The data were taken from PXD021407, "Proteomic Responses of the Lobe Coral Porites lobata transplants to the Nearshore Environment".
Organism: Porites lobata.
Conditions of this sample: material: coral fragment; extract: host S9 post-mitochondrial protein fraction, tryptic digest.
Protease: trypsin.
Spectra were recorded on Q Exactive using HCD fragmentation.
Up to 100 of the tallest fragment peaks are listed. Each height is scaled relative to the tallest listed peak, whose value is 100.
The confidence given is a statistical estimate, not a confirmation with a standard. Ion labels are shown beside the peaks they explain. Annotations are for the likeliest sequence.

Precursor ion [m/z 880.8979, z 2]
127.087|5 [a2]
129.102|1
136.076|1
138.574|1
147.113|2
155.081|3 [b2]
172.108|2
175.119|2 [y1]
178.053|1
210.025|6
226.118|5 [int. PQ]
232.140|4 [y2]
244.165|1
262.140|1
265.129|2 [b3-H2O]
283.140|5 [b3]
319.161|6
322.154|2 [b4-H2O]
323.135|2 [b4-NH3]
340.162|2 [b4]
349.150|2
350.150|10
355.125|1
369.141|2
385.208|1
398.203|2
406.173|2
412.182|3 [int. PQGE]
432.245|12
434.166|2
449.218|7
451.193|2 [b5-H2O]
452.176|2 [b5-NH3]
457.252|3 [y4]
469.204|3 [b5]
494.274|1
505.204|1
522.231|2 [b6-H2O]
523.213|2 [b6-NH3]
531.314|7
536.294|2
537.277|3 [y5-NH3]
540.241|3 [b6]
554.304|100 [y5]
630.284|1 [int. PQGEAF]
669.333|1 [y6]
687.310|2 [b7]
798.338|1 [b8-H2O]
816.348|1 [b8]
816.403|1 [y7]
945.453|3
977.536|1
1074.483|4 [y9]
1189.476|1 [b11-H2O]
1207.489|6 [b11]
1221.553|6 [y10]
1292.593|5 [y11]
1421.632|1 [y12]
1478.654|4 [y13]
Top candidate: GPQGEAFEEFDPPQGR
Confidence in the match: firm, 99%
Monoisotopic mass: 1759.7802 Da
Error: +0.6 ppm
Backbone bonds with an ion: 13 of 15
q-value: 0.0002
From protein: Neurexin-4 (PLOB_00044579, A0ABN8PK57)
Precursor neutral mass: 1759.781 Da
Stretches of unproven order: G1-P2, P13-Q14